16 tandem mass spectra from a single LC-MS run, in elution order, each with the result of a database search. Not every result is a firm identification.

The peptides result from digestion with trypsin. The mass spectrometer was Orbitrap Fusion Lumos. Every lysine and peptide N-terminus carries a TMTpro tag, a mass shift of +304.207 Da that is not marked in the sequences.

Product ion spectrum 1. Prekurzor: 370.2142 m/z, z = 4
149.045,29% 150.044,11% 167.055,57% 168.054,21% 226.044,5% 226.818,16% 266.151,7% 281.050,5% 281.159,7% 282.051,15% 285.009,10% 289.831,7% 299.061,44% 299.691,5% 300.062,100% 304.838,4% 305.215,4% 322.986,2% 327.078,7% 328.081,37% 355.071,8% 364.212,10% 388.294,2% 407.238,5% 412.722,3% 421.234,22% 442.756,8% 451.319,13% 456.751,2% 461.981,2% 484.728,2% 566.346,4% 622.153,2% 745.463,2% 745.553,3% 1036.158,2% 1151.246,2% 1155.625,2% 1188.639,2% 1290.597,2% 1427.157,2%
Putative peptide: RHENADK (fairly confident)
Backbone bonds with an ion: 5 of 6
Labelled peaks:
| m/z | ion |
|---|---|
| 281.159 | b4(3+) |
| 299.691 | b2(2+) |
| 304.838 | b5(3+) |
| 305.215 | tag ion |
| 364.212 | b3(2+) |
| 412.722 | b4-NH3(2+) |
| 421.234 | b4(2+) |
| 451.319 | y1 |
| 456.751 | b5(2+) |
| 566.346 | y2 |

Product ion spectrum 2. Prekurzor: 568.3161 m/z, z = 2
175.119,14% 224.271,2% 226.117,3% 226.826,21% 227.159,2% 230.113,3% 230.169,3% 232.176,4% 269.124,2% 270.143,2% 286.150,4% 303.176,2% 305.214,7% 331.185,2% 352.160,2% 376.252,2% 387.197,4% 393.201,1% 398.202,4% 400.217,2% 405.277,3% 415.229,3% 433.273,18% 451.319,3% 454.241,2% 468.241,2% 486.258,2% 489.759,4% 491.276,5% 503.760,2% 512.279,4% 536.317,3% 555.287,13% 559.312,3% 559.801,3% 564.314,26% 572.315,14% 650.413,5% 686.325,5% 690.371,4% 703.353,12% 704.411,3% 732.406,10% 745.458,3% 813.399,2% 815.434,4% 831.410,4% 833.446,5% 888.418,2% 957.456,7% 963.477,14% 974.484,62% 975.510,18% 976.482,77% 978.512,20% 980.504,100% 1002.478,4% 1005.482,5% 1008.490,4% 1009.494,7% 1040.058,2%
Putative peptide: QMPATQR (leaning)
Labelled peaks:
| m/z | ion |
|---|---|
| 175.119 | y1 |
| 270.143 | int PAT |
| 286.150 | y2-NH3 |
| 303.176 | y2 |
| 305.214 | tag ion |
| 387.197 | y3-NH3 |
| 398.202 | int PATQ |
| 405.277 | a1 |
| 433.273 | b1 |
| 536.317 | a2 |
| 555.287 | y5-NH3 |
| 559.312 | parent-H2O(2+) |
| 559.801 | parent-NH3(2+) |
| 564.314 | b2 |
| 572.315 | y5 |
| 686.325 | y6-NH3 |
| 703.353 | y6 |
| 704.411 | a4 |
| 732.406 | b4 |
| 815.434 | b5-H2O |
| 833.446 | b5 |

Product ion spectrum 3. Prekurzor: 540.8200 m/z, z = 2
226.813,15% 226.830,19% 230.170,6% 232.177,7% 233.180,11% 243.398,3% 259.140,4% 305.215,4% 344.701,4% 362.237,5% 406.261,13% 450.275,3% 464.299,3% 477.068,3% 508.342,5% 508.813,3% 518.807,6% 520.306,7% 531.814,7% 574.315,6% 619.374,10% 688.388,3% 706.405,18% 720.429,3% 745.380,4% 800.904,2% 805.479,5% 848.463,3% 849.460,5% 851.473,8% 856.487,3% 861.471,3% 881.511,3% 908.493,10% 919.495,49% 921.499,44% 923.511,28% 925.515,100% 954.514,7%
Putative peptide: GTGVSVTR (leaning)
Labelled peaks:
| m/z | ion |
|---|---|
| 259.140 | y2-NH3 |
| 305.215 | tag ion |
| 362.237 | b1 |
| 520.306 | b3 |
| 531.814 | parent-H2O(2+) |
| 619.374 | b4 |
| 688.388 | b5-H2O |
| 706.405 | b5 |
| 805.479 | b6 |

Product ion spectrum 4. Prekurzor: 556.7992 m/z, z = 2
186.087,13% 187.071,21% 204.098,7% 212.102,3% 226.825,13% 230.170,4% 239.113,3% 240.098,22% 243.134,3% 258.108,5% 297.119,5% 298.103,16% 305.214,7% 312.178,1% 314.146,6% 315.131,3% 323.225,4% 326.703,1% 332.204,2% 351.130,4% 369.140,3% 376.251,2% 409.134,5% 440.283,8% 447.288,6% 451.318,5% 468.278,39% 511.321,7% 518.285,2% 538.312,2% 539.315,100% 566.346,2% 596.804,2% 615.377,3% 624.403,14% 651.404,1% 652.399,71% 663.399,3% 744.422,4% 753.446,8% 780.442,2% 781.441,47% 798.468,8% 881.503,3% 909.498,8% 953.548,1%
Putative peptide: YALEQQG (leaning)
Labelled peaks:
| m/z | ion |
|---|---|
| 186.087 | y2-H2O |
| 187.071 | y2-NH3 |
| 204.098 | y2 |
| 240.098 | int EQ-H2O |
| 243.134 | int LE |
| 258.108 | int EQ |
| 305.214 | tag ion |
| 314.146 | y3-H2O |
| 315.131 | y3-NH3 |
| 440.283 | a1 |
| 468.278 | b1 |
| 511.321 | a2 |
| 539.315 | b2 |
| 624.403 | a3 |
| 652.399 | b3 |
| 753.446 | a4 |
| 781.441 | b4 |
| 881.503 | a5 |
| 909.498 | b5 |

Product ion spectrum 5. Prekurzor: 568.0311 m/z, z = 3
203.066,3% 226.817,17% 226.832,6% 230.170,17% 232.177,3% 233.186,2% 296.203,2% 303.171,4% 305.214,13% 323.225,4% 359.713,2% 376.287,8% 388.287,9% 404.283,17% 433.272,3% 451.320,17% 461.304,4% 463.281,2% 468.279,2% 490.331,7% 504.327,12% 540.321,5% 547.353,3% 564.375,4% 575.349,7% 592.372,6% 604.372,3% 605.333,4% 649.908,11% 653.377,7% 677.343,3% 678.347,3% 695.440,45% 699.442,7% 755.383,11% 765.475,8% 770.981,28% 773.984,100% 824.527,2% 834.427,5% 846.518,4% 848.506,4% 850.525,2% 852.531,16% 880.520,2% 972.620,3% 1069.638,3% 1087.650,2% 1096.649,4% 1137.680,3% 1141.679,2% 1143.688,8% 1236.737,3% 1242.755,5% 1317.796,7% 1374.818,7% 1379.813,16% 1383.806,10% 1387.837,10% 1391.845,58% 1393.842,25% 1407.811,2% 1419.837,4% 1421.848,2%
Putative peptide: VGNKPFK (leaning)
Labelled peaks:
| m/z | ion |
|---|---|
| 305.214 | tag ion |
| 376.287 | a1 |
| 404.283 | b1 |
| 451.320 | y1 |
| 461.304 | b2 |
| 504.327 | b4(2+) |
| 547.353 | a3 |
| 564.375 | y4(2+) |
| 575.349 | b3 |
| 604.372 | int GNK |
| 649.908 | y6(2+) |
| 695.440 | y3 |

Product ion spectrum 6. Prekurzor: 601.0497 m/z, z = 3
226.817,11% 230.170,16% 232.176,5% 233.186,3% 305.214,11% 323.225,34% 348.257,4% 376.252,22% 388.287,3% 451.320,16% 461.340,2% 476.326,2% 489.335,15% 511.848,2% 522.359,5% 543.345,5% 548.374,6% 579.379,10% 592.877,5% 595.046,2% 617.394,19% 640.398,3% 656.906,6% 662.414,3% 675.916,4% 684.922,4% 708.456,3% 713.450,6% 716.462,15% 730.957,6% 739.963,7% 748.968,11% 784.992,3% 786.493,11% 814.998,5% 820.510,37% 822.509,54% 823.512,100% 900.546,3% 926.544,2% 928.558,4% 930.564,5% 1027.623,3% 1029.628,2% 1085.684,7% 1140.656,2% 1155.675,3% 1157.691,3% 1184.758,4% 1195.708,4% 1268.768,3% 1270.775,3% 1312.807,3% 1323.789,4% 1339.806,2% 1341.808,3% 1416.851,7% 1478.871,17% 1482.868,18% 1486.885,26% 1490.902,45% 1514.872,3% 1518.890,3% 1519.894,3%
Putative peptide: LAGAKTEAK (doubtful); ALGAKTEAK (doubtful)
The peaks leave doubt about the order of one residue pair.
Labelled peaks for the first candidate:
| m/z | ion |
|---|---|
| 305.214 | tag ion |
| 451.320 | y1 |
| 461.340 | a2 |
| 489.335 | b2 |
| 522.359 | y2 |
| 592.877 | y5(2+) |
| 595.046 | parent-H2O(3+) |
| 617.394 | b4 |
| 640.398 | b7(2+) |
| 656.906 | y7(2+) |
| 675.916 | b8(2+) |
| 1184.758 | y5 |
| 1312.807 | y7 |

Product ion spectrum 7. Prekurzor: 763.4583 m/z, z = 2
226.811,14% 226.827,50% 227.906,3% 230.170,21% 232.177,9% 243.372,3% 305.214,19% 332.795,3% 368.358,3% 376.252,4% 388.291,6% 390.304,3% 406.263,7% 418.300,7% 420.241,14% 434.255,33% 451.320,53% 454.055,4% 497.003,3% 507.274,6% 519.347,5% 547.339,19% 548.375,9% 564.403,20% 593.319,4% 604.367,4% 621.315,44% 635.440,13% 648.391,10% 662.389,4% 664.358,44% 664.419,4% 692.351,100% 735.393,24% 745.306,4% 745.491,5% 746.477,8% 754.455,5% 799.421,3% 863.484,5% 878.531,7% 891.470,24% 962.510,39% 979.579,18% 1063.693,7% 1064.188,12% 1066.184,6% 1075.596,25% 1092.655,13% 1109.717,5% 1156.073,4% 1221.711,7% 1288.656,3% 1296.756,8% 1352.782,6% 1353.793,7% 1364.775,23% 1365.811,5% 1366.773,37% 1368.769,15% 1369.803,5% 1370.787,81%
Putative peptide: EITDQAIK (fairly confident)
Backbone bonds with an ion: 6 of 7
Labelled peaks:
| m/z | ion |
|---|---|
| 305.214 | tag ion |
| 406.263 | a1 |
| 434.255 | b1 |
| 451.320 | y1 |
| 519.347 | a2 |
| 547.339 | b2 |
| 564.403 | y2 |
| 635.440 | y3 |
| 648.391 | b3 |
| 745.491 | y4-H2O |
| 746.477 | y4-NH3 |
| 754.455 | parent-H2O(2+) |
| 863.484 | a5 |
| 878.531 | y5 |
| 891.470 | b5 |
| 962.510 | b6 |
| 979.579 | y6 |
| 1075.596 | b7 |
| 1092.655 | y7 |

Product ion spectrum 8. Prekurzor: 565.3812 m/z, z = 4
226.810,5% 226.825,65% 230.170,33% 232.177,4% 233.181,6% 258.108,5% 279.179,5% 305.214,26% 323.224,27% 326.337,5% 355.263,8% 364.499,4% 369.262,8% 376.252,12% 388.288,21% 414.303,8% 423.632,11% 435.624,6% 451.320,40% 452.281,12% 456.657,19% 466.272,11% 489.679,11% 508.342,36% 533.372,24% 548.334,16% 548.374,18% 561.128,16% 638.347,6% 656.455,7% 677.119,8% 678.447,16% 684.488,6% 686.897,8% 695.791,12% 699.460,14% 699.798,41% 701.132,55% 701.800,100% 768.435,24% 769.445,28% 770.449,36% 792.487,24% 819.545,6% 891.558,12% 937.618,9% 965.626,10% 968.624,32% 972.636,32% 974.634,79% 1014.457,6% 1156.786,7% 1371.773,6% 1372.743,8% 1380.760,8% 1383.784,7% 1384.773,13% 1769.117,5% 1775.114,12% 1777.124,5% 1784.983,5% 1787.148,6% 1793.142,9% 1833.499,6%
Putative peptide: KVKVVNGLGK (fairly confident)
Backbone bonds with an ion: 8 of 9
Labelled peaks:
| m/z | ion |
|---|---|
| 305.214 | tag ion |
| 369.262 | b1(2+) |
| 423.632 | b3(3+) |
| 451.320 | y1 |
| 456.657 | b4(3+) |
| 489.679 | b5(3+) |
| 508.342 | y2 |
| 561.128 | parent-NH3(4+) |
| 678.447 | y4 |
| 684.488 | b4(2+) |
| 792.487 | y5 |
| 819.545 | b7(2+) |
| 891.558 | y6 |

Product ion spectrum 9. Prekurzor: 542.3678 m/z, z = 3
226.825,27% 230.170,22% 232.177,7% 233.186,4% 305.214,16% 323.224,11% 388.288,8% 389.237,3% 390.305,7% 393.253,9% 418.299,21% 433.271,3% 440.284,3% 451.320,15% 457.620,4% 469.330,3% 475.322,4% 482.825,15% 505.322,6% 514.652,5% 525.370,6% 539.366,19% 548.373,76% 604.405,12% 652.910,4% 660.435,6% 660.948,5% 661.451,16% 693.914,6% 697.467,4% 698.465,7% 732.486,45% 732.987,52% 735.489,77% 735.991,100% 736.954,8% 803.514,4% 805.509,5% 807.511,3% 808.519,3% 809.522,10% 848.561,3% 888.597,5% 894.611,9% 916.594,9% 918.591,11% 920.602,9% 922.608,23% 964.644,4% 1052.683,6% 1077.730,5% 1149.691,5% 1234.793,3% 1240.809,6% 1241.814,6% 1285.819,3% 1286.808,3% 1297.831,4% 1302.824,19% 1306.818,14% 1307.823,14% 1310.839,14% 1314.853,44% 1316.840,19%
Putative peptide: LGGKIPK (leaning)
Labelled peaks:
| m/z | ion |
|---|---|
| 305.214 | tag ion |
| 390.305 | a1 |
| 418.299 | b1 |
| 451.320 | y1 |
| 475.322 | b2 |
| 482.825 | b4(2+) |
| 539.366 | b5(2+) |
| 548.373 | y2 |
| 604.405 | y6(2+) |
| 660.435 | int GGKI |
| 661.451 | y3 |
| 964.644 | b4 |
| 1077.730 | b5 |

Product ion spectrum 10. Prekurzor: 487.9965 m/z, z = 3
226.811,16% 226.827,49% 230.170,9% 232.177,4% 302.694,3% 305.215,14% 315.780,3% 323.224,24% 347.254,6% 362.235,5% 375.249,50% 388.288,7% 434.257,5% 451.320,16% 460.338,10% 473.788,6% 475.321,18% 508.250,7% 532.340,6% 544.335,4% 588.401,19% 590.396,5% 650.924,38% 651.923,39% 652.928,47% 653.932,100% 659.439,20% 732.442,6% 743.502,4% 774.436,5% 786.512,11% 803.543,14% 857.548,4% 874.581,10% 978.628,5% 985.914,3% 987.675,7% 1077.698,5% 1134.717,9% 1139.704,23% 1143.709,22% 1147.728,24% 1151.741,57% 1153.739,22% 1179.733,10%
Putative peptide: GLLAPVKR (leaning)
Labelled peaks:
| m/z | ion |
|---|---|
| 305.215 | tag ion |
| 362.235 | b1 |
| 475.321 | b2 |
| 588.401 | b3 |
| 590.396 | y2-NH3 |
| 659.439 | b4 |
| 786.512 | y4-NH3 |
| 803.543 | y4 |
| 857.548 | y5-NH3 |
| 874.581 | y5 |
| 987.675 | y6 |

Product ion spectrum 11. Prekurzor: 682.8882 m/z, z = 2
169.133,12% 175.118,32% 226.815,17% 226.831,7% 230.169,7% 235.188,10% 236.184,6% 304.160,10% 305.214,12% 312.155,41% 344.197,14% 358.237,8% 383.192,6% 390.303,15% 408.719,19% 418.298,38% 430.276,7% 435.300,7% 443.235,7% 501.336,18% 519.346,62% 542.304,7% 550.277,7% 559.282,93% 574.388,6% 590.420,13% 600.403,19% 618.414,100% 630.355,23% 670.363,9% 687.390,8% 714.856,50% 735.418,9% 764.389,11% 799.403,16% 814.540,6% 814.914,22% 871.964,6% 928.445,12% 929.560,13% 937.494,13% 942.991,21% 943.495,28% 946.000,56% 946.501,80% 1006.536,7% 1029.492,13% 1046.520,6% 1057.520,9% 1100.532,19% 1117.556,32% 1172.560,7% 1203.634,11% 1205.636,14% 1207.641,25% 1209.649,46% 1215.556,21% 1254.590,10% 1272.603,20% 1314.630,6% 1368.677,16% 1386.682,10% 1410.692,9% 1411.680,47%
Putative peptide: LTTDAEALAR (leaning)
Labelled peaks:
| m/z | ion |
|---|---|
| 175.118 | y1 |
| 305.214 | tag ion |
| 390.303 | a1 |
| 418.298 | b1 |
| 430.276 | y4 |
| 501.336 | b2-H2O |
| 519.346 | b2 |
| 630.355 | y6 |
| 735.418 | b4 |
| 1006.536 | b7 |
Likely co-fragmented peptide: ITVPVDATEEQVRER/3 at m/z 682.71, with y2 304.160, b3 618.414, y5 687.390, b6 929.560, y8 1046.520, y9 1117.556

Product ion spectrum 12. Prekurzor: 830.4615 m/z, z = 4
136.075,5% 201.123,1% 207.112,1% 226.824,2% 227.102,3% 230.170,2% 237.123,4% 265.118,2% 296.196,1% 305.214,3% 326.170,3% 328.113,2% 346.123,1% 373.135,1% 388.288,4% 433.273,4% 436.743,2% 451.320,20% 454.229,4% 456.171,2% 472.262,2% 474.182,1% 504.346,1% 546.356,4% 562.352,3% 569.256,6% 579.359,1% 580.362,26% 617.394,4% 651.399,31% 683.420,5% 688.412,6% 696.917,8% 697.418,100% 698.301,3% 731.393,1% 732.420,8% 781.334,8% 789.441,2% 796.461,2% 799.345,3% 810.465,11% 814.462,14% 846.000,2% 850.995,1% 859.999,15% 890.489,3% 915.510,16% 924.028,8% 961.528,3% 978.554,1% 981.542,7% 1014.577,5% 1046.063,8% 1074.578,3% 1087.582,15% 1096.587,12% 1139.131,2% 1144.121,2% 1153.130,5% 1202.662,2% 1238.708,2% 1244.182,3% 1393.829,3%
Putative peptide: QLADGTAKPEVQDETLVTYAEK (confident)
Backbone bonds with an ion: 20 of 21
Labelled peaks:
| m/z | ion |
|---|---|
| 136.075 | immonium Y |
| 201.123 | int VT |
| 227.102 | int PE |
| 237.123 | int TY-CO |
| 265.118 | int TY |
| 305.214 | tag ion |
| 326.170 | int PEV |
| 328.113 | int DET-H2O |
| 346.123 | int DET |
| 373.135 | int QDE |
| 433.273 | b1 |
| 451.320 | y1 |
| 454.229 | int PEVQ |
| 474.182 | int QDET |
| 504.346 | int AK |
| 546.356 | b2 |
| 562.352 | y2-H2O |
| 569.256 | int PEVQD |
| 580.362 | y2 |
| 617.394 | b3 |
| 651.399 | y3 |
| 688.412 | b8-H2O(2+) |
| 697.418 | b8(2+) |
| 698.301 | int PEVQDE |
| 732.420 | b4 |
| 789.441 | b5 |
| 810.465 | b10(2+) |
| 814.462 | y4 |
| 850.995 | b11-H2O(2+) |
| 859.999 | b11(2+) |
| 890.489 | b6 |
| 915.510 | y5 |
| 924.028 | b12(2+) |
| 961.528 | b7 |
| 981.542 | b13(2+) |
| 1014.577 | y6 |
| 1046.063 | b14(2+) |
| 1087.582 | b15-H2O(2+) |
| 1096.587 | b15(2+) |
| 1144.121 | b16-H2O(2+) |
| 1153.130 | b16(2+) |
| 1202.662 | b17(2+) |
| 1244.182 | b18-H2O(2+) |
| 1393.829 | b8 |

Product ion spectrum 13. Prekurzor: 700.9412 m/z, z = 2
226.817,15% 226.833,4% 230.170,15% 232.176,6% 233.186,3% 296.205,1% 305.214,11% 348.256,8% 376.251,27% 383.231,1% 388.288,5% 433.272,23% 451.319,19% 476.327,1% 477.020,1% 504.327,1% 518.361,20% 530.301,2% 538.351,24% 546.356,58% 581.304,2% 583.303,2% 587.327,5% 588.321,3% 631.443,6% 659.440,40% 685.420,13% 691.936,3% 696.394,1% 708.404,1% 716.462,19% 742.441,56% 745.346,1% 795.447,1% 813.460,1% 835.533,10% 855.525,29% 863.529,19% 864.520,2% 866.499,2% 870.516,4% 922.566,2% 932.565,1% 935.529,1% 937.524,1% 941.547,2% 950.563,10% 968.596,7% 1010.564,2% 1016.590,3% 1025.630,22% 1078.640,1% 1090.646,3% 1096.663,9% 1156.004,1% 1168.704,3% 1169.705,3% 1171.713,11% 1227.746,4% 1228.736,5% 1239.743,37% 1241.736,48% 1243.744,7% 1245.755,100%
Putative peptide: AGLIGFSK (confident)
Backbone bonds with an ion: 7 of 7
Labelled peaks:
| m/z | ion |
|---|---|
| 305.214 | tag ion |
| 348.256 | a1 |
| 376.251 | b1 |
| 433.272 | b2 |
| 451.319 | y1 |
| 518.361 | a3 |
| 538.351 | y2 |
| 546.356 | b3 |
| 631.443 | a4 |
| 659.440 | b4 |
| 685.420 | y3 |
| 691.936 | parent-H2O(2+) |
| 716.462 | b5 |
| 742.441 | y4 |
| 835.533 | a6 |
| 855.525 | y5 |
| 863.529 | b6 |
| 922.566 | a7 |
| 950.563 | b7 |
| 1025.630 | y7 |

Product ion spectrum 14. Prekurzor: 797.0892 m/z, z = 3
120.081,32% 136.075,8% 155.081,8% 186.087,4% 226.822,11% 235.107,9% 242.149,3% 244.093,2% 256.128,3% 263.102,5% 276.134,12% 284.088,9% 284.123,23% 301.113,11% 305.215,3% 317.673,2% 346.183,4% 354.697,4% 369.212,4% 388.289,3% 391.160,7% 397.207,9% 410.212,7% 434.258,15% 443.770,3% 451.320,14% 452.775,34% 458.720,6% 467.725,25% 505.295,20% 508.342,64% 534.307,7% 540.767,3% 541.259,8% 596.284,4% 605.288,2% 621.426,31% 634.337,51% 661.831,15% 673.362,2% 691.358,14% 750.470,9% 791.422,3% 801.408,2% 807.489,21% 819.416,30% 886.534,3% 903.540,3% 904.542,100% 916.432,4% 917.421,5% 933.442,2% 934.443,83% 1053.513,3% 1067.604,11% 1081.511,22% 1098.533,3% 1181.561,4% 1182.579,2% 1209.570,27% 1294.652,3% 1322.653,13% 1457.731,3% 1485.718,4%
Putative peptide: EAEGQDFQLYPGELGK (confident)
Backbone bonds with an ion: 15 of 15
Labelled peaks:
| m/z | ion |
|---|---|
| 120.081 | immonium F |
| 136.075 | immonium Y |
| 155.081 | int PG |
| 186.087 | int GQ |
| 235.107 | int DF-CO |
| 242.149 | int QL |
| 244.093 | int QD |
| 263.102 | int DF |
| 276.134 | int FQ |
| 284.123 | int PGE |
| 301.113 | int GQD |
| 305.215 | tag ion |
| 391.160 | int QDF |
| 397.207 | int PGEL |
| 434.258 | b1 |
| 443.770 | y6-H2O(2+) |
| 451.320 | y1 |
| 452.775 | y6(2+) |
| 505.295 | b2 |
| 508.342 | y2 |
| 534.307 | y7(2+) |
| 621.426 | y3 |
| 634.337 | b3 |
| 691.358 | b4 |
| 750.470 | y4 |
| 791.422 | a5 |
| 801.408 | b5-H2O |
| 807.489 | y5 |
| 819.416 | b5 |
| 886.534 | y6-H2O |
| 904.542 | y6 |
| 916.432 | b6-H2O |
| 917.421 | b6-NH3 |
| 934.443 | b6 |
| 1053.513 | a7 |
| 1067.604 | y7 |
| 1081.511 | b7 |
| 1209.570 | b8 |
| 1294.652 | a9 |
| 1322.653 | b9 |
| 1457.731 | a10 |
| 1485.718 | b10 |

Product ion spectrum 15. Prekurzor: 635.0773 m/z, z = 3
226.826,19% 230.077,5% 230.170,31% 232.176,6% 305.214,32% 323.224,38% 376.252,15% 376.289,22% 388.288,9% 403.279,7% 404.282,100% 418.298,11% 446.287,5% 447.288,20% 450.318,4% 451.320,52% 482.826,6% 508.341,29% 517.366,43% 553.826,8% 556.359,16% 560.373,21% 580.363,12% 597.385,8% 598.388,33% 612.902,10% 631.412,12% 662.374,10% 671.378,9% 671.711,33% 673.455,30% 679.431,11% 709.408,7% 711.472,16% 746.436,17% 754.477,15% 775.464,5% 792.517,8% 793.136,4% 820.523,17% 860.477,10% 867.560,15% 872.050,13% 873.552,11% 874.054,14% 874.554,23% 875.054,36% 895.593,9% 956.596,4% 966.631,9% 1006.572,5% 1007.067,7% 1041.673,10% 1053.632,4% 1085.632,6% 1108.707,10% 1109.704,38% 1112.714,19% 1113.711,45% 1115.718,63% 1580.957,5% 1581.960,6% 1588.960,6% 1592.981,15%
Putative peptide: LKNFLVEK (fairly confident)
Backbone bonds with an ion: 7 of 7
Labelled peaks:
| m/z | ion |
|---|---|
| 305.214 | tag ion |
| 418.298 | b1 |
| 451.320 | y1 |
| 482.826 | b3(2+) |
| 556.359 | b4(2+) |
| 580.363 | y2 |
| 612.902 | b5(2+) |
| 679.431 | y3 |
| 792.517 | y4 |
| 1053.632 | y6 |

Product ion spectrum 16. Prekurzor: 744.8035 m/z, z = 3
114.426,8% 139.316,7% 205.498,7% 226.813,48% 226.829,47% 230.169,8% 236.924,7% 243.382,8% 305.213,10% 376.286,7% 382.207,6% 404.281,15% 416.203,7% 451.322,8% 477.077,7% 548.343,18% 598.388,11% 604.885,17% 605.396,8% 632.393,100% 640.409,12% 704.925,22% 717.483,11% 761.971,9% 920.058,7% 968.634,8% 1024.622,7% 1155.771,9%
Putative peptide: MKNLIAELLFK (fairly confident)
Backbone bonds with an ion: 6 of 10
Labelled peaks:
| m/z | ion |
|---|---|
| 305.213 | tag ion |
| 451.322 | y1 |
| 548.343 | b4(2+) |
| 598.388 | y2 |
| 604.885 | b5(2+) |
| 640.409 | b6(2+) |
| 704.925 | b7(2+) |
| 1024.622 | y6 |